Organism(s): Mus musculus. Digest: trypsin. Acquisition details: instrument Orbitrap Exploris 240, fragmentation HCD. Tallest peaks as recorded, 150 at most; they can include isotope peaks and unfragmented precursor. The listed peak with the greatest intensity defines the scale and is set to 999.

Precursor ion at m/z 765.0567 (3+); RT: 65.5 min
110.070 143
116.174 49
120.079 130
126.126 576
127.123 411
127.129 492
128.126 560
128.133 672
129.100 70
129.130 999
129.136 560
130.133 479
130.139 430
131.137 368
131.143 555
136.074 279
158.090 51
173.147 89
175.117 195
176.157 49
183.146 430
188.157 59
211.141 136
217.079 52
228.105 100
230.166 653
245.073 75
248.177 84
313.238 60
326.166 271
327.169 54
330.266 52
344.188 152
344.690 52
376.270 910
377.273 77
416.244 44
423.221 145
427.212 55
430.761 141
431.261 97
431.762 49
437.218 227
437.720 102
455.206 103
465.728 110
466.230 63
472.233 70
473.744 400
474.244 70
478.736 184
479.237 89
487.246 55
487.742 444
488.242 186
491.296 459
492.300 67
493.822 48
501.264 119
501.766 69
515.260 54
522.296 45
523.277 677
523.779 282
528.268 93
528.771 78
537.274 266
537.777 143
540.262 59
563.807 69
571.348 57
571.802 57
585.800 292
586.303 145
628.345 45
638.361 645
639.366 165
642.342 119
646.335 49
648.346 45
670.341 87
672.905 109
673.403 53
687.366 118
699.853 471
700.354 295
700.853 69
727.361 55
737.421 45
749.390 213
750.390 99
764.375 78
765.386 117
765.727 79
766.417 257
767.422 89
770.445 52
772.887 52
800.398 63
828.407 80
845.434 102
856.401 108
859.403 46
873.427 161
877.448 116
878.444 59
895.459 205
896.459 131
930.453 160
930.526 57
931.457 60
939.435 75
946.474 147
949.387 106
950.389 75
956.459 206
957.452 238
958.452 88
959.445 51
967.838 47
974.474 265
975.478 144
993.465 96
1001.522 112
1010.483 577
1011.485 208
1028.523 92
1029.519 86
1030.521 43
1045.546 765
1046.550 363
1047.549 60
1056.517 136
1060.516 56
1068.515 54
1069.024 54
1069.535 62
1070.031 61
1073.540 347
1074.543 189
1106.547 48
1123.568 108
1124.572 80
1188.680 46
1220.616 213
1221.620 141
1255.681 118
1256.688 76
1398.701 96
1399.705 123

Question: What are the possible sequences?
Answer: [+229.1629]-WRN[+0.9840]GETVPIDEQFDK[+229.1629] 99%

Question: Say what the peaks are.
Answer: y1 (376.27) | y2 (491.30) | y3 (638.36) | y5 (895.46) | y6 (1010.48) | y7 (1123.57) | y8 (1220.62) | b1 (416.24) | b3 (687.37) | b3++ (344.19) | b5 (873.43) | b5++ (437.22) | b6 (974.47) | b6++ (487.74) | b7 (1073.54) | b7++ (537.27) | b8++ (585.80) | b9++ (642.34) | b10 (1398.70) | b10++ (699.85) | b12++ (828.41) | y4-NH3 (749.39) | y5-H2O (877.45) | y6-NH3 (993.47) | y7-NH3 (1106.55) | y14-H2O++ (930.45) | b3-NH3 (670.34) | b4-NH3 (727.36) | b5-NH3 (856.40) | b6-H2O (956.46) | b6-NH3 (957.45) | b6-H2O++ (478.74) | b7-NH3 (1056.52) | b7-H2O++ (528.27) | a5 (845.43) | a6 (946.47) | a7 (1045.55) | PI-CO internal (183.15) | PI internal (211.14) | DE-CO internal (217.08) | DE internal (245.07) | PID internal (326.17) | ETVP internal (427.21) | PIDE internal (455.21) | F immonium (120.08) | tag ion (230.17) | reporter ion (126.13) | reporter ion (127.12) | reporter ion (127.13) | reporter ion (128.13) | reporter ion (128.13) | reporter ion (129.13) | reporter ion (129.14) | reporter ion (130.13) | reporter ion (130.14) | reporter ion (131.14) | reporter ion (131.14) | PID internal iso1 (327.17) | b3++ iso1 (344.69) | y1 iso1 (377.27) | b5++ iso1 (437.72) | b6-H2O++ iso1 (479.24) | b6++ iso1 (488.24) | y2 iso1 (492.30) | b7-H2O++ iso1 (528.77) | b7++ iso1 (537.78) | b8++ iso1 (586.30) | y3 iso1 (639.37) | b10++ iso1 (700.35) | b10++ iso2 (700.85) | y4-NH3 iso1 (750.39) | y5-H2O iso1 (878.44) | y5 iso1 (896.46) | b6-NH3 iso1 (958.45) | b6 iso1 (975.48) | y6 iso1 (1011.49) | a7 iso1 (1046.55) | a7 iso2 (1047.55) | b7 iso1 (1074.54) | y7 iso1 (1124.57) | y8 iso1 (1221.62) | b10 iso1 (1399.71)

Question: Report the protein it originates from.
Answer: Kinesin-1 heavy chain (Kif5b, Q61768), residues 368 to 382.

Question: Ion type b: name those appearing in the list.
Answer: b1, b3, b5, b6, b7, b8, b9, b10 and b12.

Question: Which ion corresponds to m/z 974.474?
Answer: The ion at m/z 974.474 is b6, corresponding to the first 6 residues (WRNGET), charge 1+.

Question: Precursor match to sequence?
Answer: Theory gives m/z 765.0670; the error is then -13.5 ppm.